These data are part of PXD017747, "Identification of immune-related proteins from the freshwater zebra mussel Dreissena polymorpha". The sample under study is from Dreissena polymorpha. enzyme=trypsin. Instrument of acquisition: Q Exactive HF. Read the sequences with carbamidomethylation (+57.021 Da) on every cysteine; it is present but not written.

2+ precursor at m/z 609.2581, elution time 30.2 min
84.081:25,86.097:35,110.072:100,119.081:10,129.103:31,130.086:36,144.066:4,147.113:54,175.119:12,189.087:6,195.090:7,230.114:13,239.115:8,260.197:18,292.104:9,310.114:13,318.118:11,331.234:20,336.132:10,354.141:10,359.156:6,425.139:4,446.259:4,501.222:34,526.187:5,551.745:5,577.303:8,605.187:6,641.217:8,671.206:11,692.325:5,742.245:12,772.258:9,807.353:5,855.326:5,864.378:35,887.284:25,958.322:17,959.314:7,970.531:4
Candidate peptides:
  DTHGDDMDALK, 0.99
Formula: C48H76N14O21S
Precursor error: -1.1 ppm
Share of listed intensity explained: 82%
Bonds covered: 10 of 10
Source protein: Superoxide dismutase copper/zinc binding domain-containing protein (DPMN_117744, A0A9D4JL19)
Position in protein: 43-53
Protein's organism: Dreissena polymorpha
Peptide ends: one end was not made by the enzyme
Residues whose order the peaks leave open: none
Assignments:
84.081:25 imm. K-NH3,86.097:35 imm. L/I,110.072:100 imm. H,119.081:10 none,129.103:31 y1-H2O,130.086:36 y1-NH3,144.066:4 none,147.113:54 y1,175.119:12 none,189.087:6 a2,195.090:7 none,230.114:13 none,239.115:8 internal TH,260.197:18 y2,292.104:9 none,310.114:13 internal HGD,318.118:11 none,331.234:20 y3,336.132:10 b3-H2O,354.141:10 b3,359.156:6 none,425.139:4 internal HGDD,446.259:4 y4,501.222:34 y9++,526.187:5 b5,551.745:5 y10++,577.303:8 y5,605.187:6 none,641.217:8 b6,671.206:11 none,692.325:5 y6,742.245:12 none,772.258:9 b7,807.353:5 y7,855.326:5 none,864.378:35 y8,887.284:25 b8,958.322:17 b9,959.314:7 none,970.531:4 none